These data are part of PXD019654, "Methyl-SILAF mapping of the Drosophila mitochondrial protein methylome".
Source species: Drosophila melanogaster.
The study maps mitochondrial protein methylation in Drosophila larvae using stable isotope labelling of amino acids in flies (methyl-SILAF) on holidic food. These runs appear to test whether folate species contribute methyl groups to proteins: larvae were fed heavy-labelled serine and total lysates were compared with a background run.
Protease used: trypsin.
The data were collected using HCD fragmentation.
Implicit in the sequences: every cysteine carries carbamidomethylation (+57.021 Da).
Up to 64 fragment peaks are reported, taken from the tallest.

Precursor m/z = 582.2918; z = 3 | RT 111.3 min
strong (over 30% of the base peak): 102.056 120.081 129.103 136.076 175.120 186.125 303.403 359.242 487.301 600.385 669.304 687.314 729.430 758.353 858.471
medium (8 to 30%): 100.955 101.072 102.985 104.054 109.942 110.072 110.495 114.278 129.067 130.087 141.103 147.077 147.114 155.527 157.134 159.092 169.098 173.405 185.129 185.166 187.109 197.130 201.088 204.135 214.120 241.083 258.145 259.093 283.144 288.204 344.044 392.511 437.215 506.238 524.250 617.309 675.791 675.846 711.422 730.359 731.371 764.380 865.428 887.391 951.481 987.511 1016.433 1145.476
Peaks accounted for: {"imm Q": 101.072, "imm E": 102.056, "imm H": 110.072, "imm Y": 136.076, "internal AI-CO": 157.134, "y1": 175.120, "internal AI": 185.129, "internal AE": 201.088, "internal EE-H2O": 241.083, "internal EE": 259.093, "y2": 288.204, "y3": 359.242, "b4": 437.215, "y4": 487.301, "b5-H2O": 506.238, "b5": 524.250, "y5": 600.385, "b6-H2O": 669.304, "b6": 687.314, "y6-H2O": 711.422, "y6": 729.430, "a7": 730.359, "b7": 758.353, "y7": 858.471, "b8": 887.391, "y8": 987.511, "b9": 1016.433, "b10": 1145.476}
Best hit: HGIESYAEEEIQAIR
Confidence: secure
Elemental formula: C75H117N21O27
Calculated mass: 1743.8428 Da
Matched intensity: 56%
Bond coverage: 11 of 14
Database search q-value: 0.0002
From protein: von Willebrand factor A domain-containing protein 8 (c12.2, M9PHH0)
Organism: Drosophila melanogaster
Neutral mass: 1743.854 Da
Stretches of unproven order: H1-E4